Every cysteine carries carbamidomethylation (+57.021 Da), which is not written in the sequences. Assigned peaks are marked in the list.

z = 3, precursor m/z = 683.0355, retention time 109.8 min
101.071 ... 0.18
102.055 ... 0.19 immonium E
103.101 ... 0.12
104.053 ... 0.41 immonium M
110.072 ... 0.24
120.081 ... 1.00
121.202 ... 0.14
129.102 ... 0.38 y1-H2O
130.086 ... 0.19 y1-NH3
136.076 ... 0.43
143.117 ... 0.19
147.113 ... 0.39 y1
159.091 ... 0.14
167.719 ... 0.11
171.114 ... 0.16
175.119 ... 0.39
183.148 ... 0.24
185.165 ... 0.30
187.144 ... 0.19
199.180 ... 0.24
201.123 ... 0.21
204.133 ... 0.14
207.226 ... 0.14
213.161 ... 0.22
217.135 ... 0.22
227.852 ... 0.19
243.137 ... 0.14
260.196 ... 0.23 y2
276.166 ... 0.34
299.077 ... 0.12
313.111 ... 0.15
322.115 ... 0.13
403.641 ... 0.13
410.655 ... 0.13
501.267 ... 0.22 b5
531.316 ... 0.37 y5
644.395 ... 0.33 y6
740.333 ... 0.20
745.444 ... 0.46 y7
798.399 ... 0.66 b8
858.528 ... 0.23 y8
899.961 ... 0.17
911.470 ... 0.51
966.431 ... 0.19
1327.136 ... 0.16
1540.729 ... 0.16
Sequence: KGDLSPAELMM(+15.99)LTIGDVIK
Posterior probability: 0.60
Other candidates: KGDLSPAELM(+15.99)MLTIGDVIK, probability 0.35
These differ only in where the modification sits.
Neutral mass: 2046.085 Da

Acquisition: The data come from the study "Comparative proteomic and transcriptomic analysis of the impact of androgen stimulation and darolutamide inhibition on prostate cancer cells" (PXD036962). Organism of origin: Homo sapiens. The proteins had been digested by trypsin. MS instrument: Q Exactive Plus | fragmentation: HCD.